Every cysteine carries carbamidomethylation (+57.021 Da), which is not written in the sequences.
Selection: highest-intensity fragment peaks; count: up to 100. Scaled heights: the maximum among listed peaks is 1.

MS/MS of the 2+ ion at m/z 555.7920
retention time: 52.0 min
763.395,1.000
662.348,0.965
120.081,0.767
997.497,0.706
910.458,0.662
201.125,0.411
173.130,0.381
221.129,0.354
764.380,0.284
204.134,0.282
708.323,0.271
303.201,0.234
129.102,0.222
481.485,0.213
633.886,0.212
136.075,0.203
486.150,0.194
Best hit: ISFTGSTNVGK
Reliability: confident, 99%
Mods: none
Monoisotopic mass: 1109.5717 Da
Error: -2.0 ppm
Matched intensity: 76%
Cleavages seen: 6 of 10
From protein: Succinate-semialdehyde dehydrogenase (BV898_10884, A0A1W0WIE4)
Taxon: Hypsibius exemplaris
Order not shown by the fragments: G5-N8, G10-K11
Interpreted peaks:
y8: 763.395
y7: 662.348
immonium F: 120.081
y10: 997.497
y9: 910.458
b2: 201.125
a2: 173.130
y2: 204.134
y3: 303.201
y1-H2O: 129.102

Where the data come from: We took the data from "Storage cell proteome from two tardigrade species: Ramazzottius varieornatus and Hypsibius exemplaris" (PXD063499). Species listed for the study: Ramazzottius varieornatus and Hypsibius exemplaris. The sample: material: storage cells; treatment: starved 48 h. The enzyme used for digestion was trypsin. The fragmentation method was HCD, and the measurements were made on Orbitrap Exploris 480.